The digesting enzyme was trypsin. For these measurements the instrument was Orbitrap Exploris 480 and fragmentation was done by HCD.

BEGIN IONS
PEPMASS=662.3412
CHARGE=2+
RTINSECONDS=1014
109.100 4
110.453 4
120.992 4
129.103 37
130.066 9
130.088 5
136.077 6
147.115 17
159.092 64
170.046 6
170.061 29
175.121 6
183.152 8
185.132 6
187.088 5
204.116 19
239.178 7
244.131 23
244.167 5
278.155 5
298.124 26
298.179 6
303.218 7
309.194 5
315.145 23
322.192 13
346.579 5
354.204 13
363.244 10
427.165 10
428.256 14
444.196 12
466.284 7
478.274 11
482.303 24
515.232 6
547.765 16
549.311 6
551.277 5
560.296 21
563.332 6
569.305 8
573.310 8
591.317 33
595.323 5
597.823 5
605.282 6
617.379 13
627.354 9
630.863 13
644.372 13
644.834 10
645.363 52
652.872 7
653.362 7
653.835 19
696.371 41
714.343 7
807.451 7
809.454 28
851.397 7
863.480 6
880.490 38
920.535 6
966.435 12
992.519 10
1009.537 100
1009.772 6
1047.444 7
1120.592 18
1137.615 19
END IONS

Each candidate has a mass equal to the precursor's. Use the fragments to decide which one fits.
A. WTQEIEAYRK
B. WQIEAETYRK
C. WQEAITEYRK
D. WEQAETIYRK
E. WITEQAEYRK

The answer is C, WQEAITEYRK. A count of matched b and y ions gives 4 for A, 7 for B, 12 for C, 8 for D and 5 for E.

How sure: firm
Identified fragments:
129.10,y1-H2O
130.09,y1-NH3
136.08,Imm-Y
147.12,y1
159.09,Imm-W
185.13,internal-AI
298.12,b2-NH3
303.22,y2
315.15,b2
427.17,b3-NH3
444.20,b3
466.28,y3
515.23,b4
560.30,y9-H2O^2
569.31,y9^2
595.32,y4
653.84,precursor-NH3^2
696.37,y5
809.45,y6
863.48,y7-NH3
880.49,y7
992.52,y8-NH3
1009.54,y8
1120.59,y9-NH3
1137.62,y9